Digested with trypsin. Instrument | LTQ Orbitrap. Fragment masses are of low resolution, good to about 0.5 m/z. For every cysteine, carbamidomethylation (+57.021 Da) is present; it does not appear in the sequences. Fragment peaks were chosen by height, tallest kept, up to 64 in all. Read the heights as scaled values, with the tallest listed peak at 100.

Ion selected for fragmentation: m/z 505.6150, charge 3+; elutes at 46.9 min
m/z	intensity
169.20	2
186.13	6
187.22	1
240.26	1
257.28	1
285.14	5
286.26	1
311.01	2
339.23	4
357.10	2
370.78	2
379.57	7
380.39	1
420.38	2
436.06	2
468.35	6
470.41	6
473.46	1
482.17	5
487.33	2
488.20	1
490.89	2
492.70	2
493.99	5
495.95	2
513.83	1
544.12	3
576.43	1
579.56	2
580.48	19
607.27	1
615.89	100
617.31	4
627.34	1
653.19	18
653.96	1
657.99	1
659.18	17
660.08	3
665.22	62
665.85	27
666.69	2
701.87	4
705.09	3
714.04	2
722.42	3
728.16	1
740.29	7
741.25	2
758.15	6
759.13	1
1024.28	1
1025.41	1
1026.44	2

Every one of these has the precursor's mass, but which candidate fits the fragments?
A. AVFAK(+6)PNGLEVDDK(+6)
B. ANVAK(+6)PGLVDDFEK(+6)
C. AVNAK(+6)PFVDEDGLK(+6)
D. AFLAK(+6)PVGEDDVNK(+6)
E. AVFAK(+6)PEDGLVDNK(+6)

ANVAK(+6)PGLVDDFEK(+6), listed as B. Matched ions (b and y): 3 for A, 13 for B, 5 for C, 1 for D and 2 for E.

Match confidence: 99%
Ions assigned: {"615.89": "y11 2+", "665.22": "y12 2+", "580.48": "y10 2+", "659.18": "y5", "186.13": "b2", "758.15": "y6", "285.14": "b3", "482.17": "y13 3+", "617.31": "b12 2+", "722.42": "y13 2+", "544.12": "y4", "660.08": "y5 M+1", "759.13": "y6 M+1"}